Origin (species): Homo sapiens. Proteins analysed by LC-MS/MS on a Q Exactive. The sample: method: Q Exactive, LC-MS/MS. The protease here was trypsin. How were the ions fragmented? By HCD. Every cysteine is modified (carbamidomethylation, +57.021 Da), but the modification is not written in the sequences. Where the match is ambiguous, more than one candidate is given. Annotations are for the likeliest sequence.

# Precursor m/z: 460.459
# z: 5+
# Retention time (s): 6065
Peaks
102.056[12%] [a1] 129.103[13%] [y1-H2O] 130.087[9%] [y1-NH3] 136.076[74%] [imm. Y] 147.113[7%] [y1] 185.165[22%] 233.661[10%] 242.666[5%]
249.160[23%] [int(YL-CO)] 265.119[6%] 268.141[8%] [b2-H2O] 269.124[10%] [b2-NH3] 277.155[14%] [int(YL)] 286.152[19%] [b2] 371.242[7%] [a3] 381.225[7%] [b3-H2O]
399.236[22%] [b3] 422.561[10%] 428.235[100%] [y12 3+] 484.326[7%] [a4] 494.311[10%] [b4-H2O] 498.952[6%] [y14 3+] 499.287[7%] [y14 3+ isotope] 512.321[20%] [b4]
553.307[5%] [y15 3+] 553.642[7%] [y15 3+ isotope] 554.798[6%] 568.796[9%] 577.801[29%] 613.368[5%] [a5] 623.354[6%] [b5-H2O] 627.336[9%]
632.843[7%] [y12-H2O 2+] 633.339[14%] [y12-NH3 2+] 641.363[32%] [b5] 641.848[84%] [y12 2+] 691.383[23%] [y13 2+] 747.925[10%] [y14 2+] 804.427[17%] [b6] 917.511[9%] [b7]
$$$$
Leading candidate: ERIIEYLVPERGPERGLGSK
Estimated confidence: probable
Other contenders: none in contention
Modified residues: none | Monoisotopic mass: 2297.2492 Da | Matched intensity: 85% | Bonds covered: 8 of 19 | Protein: Formimidoyltransferase-cyclodeaminase (FTCD, O95954) | Protein positions: 319-338 | Precursor neutral mass: 2297.259 Da | Stretches of unproven order: E1-R2, P9-S19